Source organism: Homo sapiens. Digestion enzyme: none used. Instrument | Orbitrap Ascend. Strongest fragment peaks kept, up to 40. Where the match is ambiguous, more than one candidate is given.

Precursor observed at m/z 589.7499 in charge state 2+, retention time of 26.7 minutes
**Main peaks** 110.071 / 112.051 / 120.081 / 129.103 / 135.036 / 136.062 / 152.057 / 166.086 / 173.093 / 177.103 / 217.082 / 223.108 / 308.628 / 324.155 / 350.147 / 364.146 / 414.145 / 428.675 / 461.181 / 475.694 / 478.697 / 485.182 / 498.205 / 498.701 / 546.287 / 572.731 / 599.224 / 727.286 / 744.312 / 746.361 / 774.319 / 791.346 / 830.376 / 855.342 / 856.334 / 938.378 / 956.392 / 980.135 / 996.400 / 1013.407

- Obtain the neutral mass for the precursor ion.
  1177.485 Da. Working: subtract the proton mass 1.00728 from the m/z, then multiply by 2.

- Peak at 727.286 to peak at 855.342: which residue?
  A gap of 128.056 fits glutamine (Q), residue mass 128.059.

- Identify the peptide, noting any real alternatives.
  M[+15.9949]EHANQQTGF
Reliability: 0.99

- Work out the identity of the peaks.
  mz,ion
110.071,Imm-H
120.081,Imm-F
166.086,y1+
223.108,y2+
324.155,y3+
350.147,b3-CH4SO+
364.146,b6++
414.145,b3+
478.697,b8++
485.182,b4+
498.205,b9-H2O++
498.701,b9-NH3++
599.224,b5+
727.286,b6+
791.346,b7-CH4SO+
855.342,b7+
938.378,b8-H2O+
956.392,b8+
1013.407,b9+

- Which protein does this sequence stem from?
  G protein pathway suppressor 2 (GPS2, Q13227), residues 256 to 265.

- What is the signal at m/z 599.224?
  m/z 599.224 is due to b5+, that is, the first 5 residues (MEHAN), charge 1+.

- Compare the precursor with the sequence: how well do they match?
  Theoretical m/z 589.7484; mass error +2.6 ppm.

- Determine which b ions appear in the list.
  b3, b4, b5, b6, b7, b8 and b9.